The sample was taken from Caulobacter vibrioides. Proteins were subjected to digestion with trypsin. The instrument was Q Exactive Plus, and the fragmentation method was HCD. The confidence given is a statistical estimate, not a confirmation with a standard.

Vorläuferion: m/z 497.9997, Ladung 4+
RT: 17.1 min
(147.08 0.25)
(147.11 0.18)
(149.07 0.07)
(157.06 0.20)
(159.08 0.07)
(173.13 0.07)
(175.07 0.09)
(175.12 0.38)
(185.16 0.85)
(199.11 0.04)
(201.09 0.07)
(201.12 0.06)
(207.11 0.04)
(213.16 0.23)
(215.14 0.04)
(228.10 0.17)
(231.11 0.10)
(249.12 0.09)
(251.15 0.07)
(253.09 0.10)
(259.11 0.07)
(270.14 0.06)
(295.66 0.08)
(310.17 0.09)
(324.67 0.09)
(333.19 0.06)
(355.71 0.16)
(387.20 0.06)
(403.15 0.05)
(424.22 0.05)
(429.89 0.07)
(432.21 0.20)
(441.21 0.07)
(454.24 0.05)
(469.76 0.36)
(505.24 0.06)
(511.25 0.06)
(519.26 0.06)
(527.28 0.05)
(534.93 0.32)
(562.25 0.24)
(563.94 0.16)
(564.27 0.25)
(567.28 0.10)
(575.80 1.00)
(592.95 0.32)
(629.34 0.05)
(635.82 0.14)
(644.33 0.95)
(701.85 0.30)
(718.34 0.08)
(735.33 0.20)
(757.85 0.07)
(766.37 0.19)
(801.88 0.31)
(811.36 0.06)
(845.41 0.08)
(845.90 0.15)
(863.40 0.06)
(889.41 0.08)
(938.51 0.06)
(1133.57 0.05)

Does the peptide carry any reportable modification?
No reportable modification.

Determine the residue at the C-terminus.
Arginine [R].

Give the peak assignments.
- y1 +R, 175.12
- y5 2+, 355.71
- y7 +VE, 938.51
- y7 2+, 469.76
- y8 2+ +D, 527.28
- y9 2+ +P, 575.80
- y10 2+ +H, 644.33
- y10 3+, 429.89
- y11 2+ +D, 701.85
- y12 2+ +E, 766.37
- y12 3+, 511.25
- y13 2+ +A, 801.88
- y13 3+, 534.93
- y14 2+ +S, 845.41
- y14 3+, 563.94
- y15 3+ +S, 592.95
- b2 +VL, 213.16
- y9-NH3, 1133.57
- y9-NH3 2+, 567.28
- y10-NH3 2+, 635.82
- y12-NH3 2+, 757.85
- a2, 185.16
- int SS-CO, 147.08
- int SS-H2O, 157.06
- int SA, 159.08
- int LS-CO, 173.13
- int SS, 175.07
- int AE, 201.09
- int LS, 201.12
- int LH, 251.15
- int DH, 253.09
- int SAED, 403.15
- y14 3+ 13C, 564.27

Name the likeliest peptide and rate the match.
VLSSAEDHPDVEELHRR - almost certain, 99%

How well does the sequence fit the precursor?
We calculate m/z 498.0001, so the error is -0.7 ppm.

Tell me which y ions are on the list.
y1, y5, y7, y8, y9, y10, y11, y12, y13, y14 and y15.

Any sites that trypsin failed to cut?
1, on the C-terminal side of R16.

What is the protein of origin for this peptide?
Ferric uptake regulation protein (fur, A0A0H3C2M1), residues 25 to 41.